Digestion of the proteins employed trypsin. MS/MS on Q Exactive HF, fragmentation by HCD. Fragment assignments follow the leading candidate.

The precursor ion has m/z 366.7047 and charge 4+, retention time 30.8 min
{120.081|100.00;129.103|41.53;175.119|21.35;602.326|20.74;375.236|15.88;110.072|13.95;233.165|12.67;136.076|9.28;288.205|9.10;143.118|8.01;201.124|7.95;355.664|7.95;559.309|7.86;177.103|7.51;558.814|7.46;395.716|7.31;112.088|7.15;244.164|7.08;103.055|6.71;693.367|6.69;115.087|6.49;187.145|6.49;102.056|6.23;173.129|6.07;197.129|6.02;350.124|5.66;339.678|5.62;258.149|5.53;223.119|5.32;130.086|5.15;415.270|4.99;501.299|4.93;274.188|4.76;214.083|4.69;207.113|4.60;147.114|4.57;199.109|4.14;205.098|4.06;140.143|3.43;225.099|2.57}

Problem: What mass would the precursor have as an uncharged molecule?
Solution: Multiplying (m/z − 1.00728) by 4 gives a neutral mass of 1462.790 Da.

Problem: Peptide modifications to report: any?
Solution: No reportable modification.

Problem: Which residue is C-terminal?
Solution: That is arginine (R).

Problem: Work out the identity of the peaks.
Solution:
  175.12 y1 +R
  288.21 y2 +L
  375.24 y3 +S
  415.27 y7^2+
  501.30 y9^2+ +GD
  558.81 y10^2+ +D
  602.33 y11^2+ +S
  233.17 a2
  173.13 int. LS-CO
  201.12 int. LS
  112.09 imm. R-NH3
  120.08 imm. F

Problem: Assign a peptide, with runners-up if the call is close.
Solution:
- FLSDGDRAKVSLR | near certain

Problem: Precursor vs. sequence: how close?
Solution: +0.3 ppm, based on a calculated m/z of 366.7046.

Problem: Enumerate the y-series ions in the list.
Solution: y1, y2, y3, y7, y9, y10 and y11.